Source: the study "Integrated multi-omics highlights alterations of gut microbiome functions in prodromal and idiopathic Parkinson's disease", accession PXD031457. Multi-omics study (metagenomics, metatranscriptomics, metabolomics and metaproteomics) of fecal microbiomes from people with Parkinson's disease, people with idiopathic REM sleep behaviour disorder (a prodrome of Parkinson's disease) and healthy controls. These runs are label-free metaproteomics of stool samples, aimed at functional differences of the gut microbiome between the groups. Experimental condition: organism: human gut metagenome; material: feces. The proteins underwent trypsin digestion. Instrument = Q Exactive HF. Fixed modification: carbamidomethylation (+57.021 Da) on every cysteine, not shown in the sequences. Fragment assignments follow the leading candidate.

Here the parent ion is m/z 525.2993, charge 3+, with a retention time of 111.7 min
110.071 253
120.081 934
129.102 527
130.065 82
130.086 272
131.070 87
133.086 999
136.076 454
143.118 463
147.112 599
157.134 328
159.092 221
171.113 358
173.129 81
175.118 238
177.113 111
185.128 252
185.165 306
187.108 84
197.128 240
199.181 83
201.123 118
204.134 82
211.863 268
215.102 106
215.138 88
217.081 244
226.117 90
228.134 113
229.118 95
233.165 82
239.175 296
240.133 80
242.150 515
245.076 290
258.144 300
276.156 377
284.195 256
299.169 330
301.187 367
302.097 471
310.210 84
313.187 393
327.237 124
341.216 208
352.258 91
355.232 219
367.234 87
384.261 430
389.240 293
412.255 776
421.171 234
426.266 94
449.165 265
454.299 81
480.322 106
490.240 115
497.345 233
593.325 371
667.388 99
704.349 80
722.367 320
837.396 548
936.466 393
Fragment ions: 147.112 is y1 | 276.156 is y2 | 389.240 is y3 | 593.325 is y5 | 722.367 is y6 | 837.396 is y7 | 936.466 is y8 | 171.113 is b2 | 284.195 is b3 | 355.232 is b4 | 412.255 is b5 | 129.102 is y1-H2O | 130.086 is y1-NH3 | 258.144 is y2-H2O | 704.349 is y6-H2O | 143.118 is a2 | 327.237 is a4 | 384.261 is a5 | 242.150 is internal-IAG | 302.097 is internal-DEG | 313.187 is internal-AIAG | 449.165 is internal-DEGF | 120.081 is immonium F
Likeliest peptide: VAIAGILVDEGFIEK 99%
Calculated mass: 1572.8763 Da
Bond coverage: 11 of 14
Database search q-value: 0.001